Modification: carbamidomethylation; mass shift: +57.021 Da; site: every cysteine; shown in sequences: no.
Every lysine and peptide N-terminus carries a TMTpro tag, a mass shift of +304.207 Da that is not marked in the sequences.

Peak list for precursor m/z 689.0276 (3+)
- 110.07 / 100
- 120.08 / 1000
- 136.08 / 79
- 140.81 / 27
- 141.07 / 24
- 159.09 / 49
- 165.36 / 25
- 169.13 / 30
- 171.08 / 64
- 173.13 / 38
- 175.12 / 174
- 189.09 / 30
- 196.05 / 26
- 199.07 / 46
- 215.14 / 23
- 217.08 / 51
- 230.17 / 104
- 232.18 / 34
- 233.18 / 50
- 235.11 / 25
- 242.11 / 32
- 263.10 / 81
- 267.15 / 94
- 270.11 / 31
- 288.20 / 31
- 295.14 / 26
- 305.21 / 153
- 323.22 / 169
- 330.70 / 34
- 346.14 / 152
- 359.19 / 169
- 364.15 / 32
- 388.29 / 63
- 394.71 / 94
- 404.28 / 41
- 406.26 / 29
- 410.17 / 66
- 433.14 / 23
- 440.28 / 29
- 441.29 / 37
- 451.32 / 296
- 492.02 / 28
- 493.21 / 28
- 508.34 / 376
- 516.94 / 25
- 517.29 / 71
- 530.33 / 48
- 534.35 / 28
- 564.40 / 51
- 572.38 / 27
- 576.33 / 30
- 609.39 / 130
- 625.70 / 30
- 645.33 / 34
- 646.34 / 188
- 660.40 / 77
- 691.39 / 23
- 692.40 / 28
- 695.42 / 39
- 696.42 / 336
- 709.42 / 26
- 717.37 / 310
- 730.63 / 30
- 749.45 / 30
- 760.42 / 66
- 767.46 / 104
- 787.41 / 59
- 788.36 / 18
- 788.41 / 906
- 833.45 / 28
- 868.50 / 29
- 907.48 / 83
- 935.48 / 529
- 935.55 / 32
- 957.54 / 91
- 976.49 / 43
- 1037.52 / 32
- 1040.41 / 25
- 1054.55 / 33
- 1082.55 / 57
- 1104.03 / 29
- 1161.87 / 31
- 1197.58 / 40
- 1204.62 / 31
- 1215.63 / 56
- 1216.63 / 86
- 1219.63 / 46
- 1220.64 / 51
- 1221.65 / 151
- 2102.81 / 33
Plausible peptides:
  PDEAAFFDTASTGK | 0.99
Molecular formula: C80[13C]14H143N17[15N]4O30 | Share of listed intensity explained: 65% | Backbone bonds with an ion: 12 of 13 | From protein: Fibrinogen alpha chain (FGA, P02671) | Residues: 514-527 | Taxon: Homo sapiens | Observed mass: 2064.061 Da | Cleavage: one end was not made by the enzyme | Residues whose order the peaks leave open: P1-D2
Fragment annotation: 120.08 [immonium F], 171.08 [ST-H2O internal], 189.09 [ST internal], 199.07 [DT-H2O internal], 217.08 [DT internal], 235.11 [FD-CO internal], 263.10 [FD internal], 267.15 [FF-CO internal], 295.14 [FF internal], 305.21 [whole tag], 346.14 [FDT-H2O internal], 364.15 [FDT internal], 410.17 [FFD internal], 451.32 [y1], 508.34 [y2], 517.29 [b2], 609.39 [y3], 646.34 [b3], 696.42 [y4], 717.37 [b4], 749.45 [y5-H2O], 760.42 [a5], 767.46 [y5], 788.41 [b5], 868.50 [y6], 907.48 [a6], 935.48 [b6], 1054.55 [a7], 1082.55 [b7], 1197.58 [b8]

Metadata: Species sampled: Homo sapiens. Proteins were proteolysed with trypsin. Spectra from Orbitrap Exploris 480, fragmentation method HCD.